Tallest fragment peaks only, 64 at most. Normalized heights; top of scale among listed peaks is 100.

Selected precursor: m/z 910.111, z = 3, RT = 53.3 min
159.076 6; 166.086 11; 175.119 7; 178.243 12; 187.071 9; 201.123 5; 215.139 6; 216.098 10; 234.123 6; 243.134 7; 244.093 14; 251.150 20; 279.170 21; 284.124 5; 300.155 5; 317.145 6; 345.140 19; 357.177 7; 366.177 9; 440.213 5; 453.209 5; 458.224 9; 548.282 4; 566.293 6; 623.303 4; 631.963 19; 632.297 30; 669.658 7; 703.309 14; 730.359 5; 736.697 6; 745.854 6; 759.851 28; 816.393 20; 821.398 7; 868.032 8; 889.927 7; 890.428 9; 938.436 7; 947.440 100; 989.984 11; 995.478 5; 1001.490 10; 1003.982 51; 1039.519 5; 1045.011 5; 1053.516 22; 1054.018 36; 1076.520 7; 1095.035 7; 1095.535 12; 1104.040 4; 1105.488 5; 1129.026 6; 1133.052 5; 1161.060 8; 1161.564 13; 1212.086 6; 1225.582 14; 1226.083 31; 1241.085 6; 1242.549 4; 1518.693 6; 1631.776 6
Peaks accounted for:
159.08,int(TG)
166.09,y1
187.07,int(EG)
201.12,int(SI)
215.14,int(EL-CO)
216.10,int(TGG)
243.13,int(EL)
244.09,int(GGE)
251.15,b2
279.17,y2
300.16,int(GEL)
345.14,int(TGGE)
357.18,int(GGEL)
366.18,b3
453.21,b4
548.28,b5-H2O
566.29,b5
623.30,y6
703.31,b12++
759.85,b13++
816.39,b14++
889.93,b15++
890.43,b15++ iso1
938.44,b16-H2O++
947.44,b16++
1003.98,b17++
1053.52,b18++
1054.02,b18++ iso1
1095.04,b19-H2O++
1095.54,b19-H2O++ iso1
1104.04,b19++
1105.49,b10
1161.06,b21++
1161.56,b21++ iso1
1225.58,b22++
1226.08,b22++ iso1
1242.55,b11
1518.69,b13
1631.78,b14
Shortlist: {"LHDSISEEGHHYLIFDLVTGGELF": 0.99}
Mods: none; Chemical formula: C125H182N30O39; Calculated mass: 2727.3180 Da; Share of listed intensity explained: 74%; Bonds covered: 17 of 23; Species: Homo sapiens; Observed mass: 2727.311 Da; Specificity: one end was not made by the enzyme; Order not shown by the fragments: L1-H2, S6-H10

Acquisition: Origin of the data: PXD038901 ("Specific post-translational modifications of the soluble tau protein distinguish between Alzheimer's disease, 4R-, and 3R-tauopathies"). Organism of origin: Homo sapiens. Experimental condition: material: post mortem brain cortex. Proteins were cut into peptides with trypsin. The fragmentation method was HCD, and the measurements were made on Orbitrap Fusion Lumos.